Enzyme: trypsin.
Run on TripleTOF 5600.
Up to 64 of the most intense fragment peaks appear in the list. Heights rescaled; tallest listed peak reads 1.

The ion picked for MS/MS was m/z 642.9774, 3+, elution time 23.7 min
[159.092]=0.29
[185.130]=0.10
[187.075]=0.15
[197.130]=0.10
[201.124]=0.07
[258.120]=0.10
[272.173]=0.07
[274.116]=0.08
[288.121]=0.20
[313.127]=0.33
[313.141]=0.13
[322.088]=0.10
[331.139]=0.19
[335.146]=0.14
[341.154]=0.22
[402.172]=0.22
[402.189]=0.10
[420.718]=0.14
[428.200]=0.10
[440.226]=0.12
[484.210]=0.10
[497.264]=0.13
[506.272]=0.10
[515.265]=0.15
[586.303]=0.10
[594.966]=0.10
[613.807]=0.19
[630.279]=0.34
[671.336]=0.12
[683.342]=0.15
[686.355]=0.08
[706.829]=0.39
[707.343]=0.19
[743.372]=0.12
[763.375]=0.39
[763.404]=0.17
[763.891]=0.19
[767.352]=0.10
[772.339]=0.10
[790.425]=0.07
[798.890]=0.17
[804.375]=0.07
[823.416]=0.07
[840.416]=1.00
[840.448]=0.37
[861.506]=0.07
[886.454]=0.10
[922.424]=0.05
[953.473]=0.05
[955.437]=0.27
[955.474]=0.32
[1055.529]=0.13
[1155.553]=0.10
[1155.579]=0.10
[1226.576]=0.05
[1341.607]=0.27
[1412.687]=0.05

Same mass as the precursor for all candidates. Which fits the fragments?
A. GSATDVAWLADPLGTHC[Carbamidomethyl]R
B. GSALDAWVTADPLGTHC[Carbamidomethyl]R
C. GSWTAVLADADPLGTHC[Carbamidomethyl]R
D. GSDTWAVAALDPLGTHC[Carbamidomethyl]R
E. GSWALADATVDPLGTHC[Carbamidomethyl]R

E (GSWALADATVDPLGTHC[Carbamidomethyl]R). The b and y ion matches total 6 for A, 10 for B, 8 for C, 6 for D and 17 for E.

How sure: confident, 99%
Peak labels: 159.09: Imm-W, 185.13: int. AL, 201.12: int. TV, 274.12: int. SW, 313.13: b3-H2O, 331.14: b3, 335.15: y2, 402.17: b4, 420.72: y7^2, 506.27: int. PLGTH, 515.27: b5, 586.30: b6, 613.81: y11^2, 630.28: y5, 706.83: y13^2, 743.37: y6, 763.38: y14^2, 798.89: y15^2, 840.42: y7, 955.44: y8, 1155.55: y10, 1226.58: y11, 1341.61: y12